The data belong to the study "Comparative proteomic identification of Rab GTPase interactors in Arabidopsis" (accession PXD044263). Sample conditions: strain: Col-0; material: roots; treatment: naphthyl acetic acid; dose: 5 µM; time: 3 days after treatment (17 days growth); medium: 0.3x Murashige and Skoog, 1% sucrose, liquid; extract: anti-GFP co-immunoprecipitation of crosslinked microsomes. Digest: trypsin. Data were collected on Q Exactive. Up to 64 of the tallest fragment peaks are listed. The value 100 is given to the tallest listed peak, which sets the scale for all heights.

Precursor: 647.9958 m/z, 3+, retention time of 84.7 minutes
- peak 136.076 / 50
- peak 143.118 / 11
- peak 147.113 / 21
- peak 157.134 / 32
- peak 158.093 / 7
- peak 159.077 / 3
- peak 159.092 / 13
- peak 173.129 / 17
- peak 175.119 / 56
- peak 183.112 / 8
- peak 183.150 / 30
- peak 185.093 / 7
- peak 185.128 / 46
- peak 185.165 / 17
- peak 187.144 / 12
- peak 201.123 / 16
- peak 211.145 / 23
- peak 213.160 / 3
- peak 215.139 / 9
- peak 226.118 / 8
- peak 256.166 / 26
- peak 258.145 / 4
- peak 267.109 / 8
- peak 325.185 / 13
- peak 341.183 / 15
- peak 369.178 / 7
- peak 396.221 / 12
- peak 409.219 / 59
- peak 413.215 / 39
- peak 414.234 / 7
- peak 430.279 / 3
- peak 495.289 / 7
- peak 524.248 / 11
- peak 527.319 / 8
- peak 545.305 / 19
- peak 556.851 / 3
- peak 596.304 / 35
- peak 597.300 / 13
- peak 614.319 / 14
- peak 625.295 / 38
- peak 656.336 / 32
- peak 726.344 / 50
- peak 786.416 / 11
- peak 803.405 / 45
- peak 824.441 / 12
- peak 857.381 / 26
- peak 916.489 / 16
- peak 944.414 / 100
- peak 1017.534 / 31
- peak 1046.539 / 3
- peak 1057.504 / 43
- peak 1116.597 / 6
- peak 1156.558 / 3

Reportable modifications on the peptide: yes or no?
Negative.

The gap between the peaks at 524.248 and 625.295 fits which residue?
Here the gap is 101.047, a match for threonine (T) with its residue mass of 101.048.

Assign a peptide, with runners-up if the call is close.
LAAISAMQVLSMTTDAYR (0.99)

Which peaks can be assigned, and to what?
* 136.076 = imm Y
* 157.134 = a2
* 158.093 = y1-NH3
* 159.077 = internal-SA
* 173.129 = internal-IS-CO
* 175.119 = y1
* 183.112 = internal-IS-H2O
* 185.128 = b2
* 185.165 = internal-VL-CO
* 201.123 = internal-IS
* 213.160 = internal-VL
* 256.166 = b3
* 409.219 = y3
* 524.248 = y4
* 527.319 = b6
* 625.295 = y5
* 726.344 = y6
* 786.416 = b8
* 857.381 = y7
* 944.414 = y8
* 1057.504 = y9
* 1156.558 = y10

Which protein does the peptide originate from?
Trafficking protein particle complex II-specific subunit 120 homolog (TRS120, Q9FY61), residues 389 to 406 (shared; other genes: 2).

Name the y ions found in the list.
y1, y3, y4, y5, y6, y7, y8, y9 and y10.